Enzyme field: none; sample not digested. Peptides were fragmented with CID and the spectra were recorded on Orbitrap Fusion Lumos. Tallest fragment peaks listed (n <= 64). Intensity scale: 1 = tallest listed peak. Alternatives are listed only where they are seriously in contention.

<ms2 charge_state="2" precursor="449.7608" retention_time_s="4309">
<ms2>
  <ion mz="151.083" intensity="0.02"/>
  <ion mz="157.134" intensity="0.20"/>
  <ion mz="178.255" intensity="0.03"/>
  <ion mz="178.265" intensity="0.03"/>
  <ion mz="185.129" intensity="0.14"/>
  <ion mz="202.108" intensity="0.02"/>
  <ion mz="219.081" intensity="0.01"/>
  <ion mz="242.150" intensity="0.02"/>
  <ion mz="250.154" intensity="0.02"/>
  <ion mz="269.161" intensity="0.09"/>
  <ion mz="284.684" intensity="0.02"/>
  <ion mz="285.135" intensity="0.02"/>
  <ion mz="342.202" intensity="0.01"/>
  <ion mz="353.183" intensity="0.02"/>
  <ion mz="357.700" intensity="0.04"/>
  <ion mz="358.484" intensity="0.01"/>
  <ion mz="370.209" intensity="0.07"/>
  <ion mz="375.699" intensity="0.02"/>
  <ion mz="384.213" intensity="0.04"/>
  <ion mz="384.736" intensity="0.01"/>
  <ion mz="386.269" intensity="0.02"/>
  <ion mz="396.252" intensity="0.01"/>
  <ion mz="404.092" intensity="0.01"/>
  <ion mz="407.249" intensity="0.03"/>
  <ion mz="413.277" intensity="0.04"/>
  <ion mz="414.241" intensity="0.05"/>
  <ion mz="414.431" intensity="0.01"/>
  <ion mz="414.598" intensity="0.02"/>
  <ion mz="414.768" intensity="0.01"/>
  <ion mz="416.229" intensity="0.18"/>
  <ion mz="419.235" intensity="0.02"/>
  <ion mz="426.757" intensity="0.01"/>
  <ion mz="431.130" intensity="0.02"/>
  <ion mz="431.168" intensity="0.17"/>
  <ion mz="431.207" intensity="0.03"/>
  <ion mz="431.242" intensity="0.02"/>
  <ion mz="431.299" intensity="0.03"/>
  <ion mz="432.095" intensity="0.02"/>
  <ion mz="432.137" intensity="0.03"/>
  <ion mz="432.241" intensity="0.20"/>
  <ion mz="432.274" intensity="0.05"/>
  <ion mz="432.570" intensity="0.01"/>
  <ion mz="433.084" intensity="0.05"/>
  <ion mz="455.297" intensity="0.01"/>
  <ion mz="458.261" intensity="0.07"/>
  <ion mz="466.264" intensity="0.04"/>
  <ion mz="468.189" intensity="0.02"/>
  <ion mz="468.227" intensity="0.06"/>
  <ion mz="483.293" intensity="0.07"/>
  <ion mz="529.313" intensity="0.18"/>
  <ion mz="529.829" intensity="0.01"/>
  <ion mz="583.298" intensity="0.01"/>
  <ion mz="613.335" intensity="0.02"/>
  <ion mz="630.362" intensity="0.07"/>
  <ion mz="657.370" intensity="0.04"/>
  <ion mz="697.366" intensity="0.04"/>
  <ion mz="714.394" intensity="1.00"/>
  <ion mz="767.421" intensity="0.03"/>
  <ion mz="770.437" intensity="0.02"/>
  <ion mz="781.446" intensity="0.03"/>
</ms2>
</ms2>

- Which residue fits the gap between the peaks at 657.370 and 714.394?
  The spacing of 57.024 matches glycine (G), whose residue mass is 57.021.

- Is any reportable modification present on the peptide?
  No, nothing to report.

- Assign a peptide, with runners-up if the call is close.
  ALGQLFHI (0.99)

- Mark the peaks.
  m/z 157.13: a2
m/z 185.13: b2
m/z 242.15: b3
m/z 269.16: y2
m/z 285.14: FH internal
m/z 353.18: b4-NH3
m/z 357.70: y6^2
m/z 370.21: b4
m/z 375.70: b7-NH3^2
m/z 384.21: b7^2
m/z 414.24: y7^2
m/z 416.23: y3
m/z 455.30: a5
m/z 466.26: b5-NH3
m/z 483.29: b5
m/z 529.31: y4
m/z 613.34: b6-NH3
m/z 630.36: b6
m/z 657.37: y5
m/z 697.37: y6-NH3
m/z 714.39: y6
m/z 767.42: b7

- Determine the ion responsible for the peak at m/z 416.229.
  The peak at m/z 416.229 is assigned to y3, which represents the last 3 residues (FHI), charge 1+.

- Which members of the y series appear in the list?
  y2, y3, y4, y5, y6 and y7.

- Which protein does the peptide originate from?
  Zyxin (ZYX, Q15942), residues 400 to 407.